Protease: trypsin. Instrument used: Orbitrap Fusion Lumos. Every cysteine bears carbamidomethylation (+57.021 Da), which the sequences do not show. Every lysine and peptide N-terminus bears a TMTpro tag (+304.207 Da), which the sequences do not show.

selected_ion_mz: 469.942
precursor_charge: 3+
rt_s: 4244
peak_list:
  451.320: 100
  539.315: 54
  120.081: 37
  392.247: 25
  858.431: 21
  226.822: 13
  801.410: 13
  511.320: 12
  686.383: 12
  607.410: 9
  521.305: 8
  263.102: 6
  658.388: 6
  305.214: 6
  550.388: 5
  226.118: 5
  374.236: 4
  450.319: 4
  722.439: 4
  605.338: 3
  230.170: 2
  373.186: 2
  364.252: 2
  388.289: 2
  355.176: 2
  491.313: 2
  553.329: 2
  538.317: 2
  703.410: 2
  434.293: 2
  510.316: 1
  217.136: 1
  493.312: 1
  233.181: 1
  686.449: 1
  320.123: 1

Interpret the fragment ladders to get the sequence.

The precursor ion (m/z 469.942, charge 3+) has a neutral mass of 1406.804 Da.

y-ion series, C-terminus onward, starting at 19.018 (water plus a proton):
y1 451.320: +432.302 = K(+304.21)
y2 550.388: +99.068 = V
y3 607.410: +57.022 = G
y4 722.439: +115.029 = D
From the final y ion to the whole peptide (MH+): 685.37 = a gap (residues unknown)

From the N-terminus, the b series, with one proton (1.007) as its origin:
b1 392.247: +391.240 = S with the terminal +304.21
b2 539.315: +147.068 = F
b3 686.383: +147.068 = F
b4 801.410: +115.027 = D
b5 858.431: +57.021 = G
MH+ - H2O - last b ion: 531.37 = perhaps K(+304.21) + V (order unknown)

The matched sequence, SFFDGVK, has a theoretical mass of 1406.805 Da.

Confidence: 99%
Fragment assignments:
- 451.320: y1 +K
- 550.388: y2 +V
- 607.410: y3 +G
- 722.439: y4 +D
- 392.247: b1 +S
- 539.315: b2 +F
- 686.383: b3 +F
- 801.410: b4 +D
- 858.431: b5 +G
- 434.293: y1-NH3
- 521.305: b2-H2O
- 364.252: a1
- 511.320: a2
- 658.388: a3
- 263.102: internal FD
- 320.123: internal FDG
- 120.081: imm. F
- 305.214: tag ion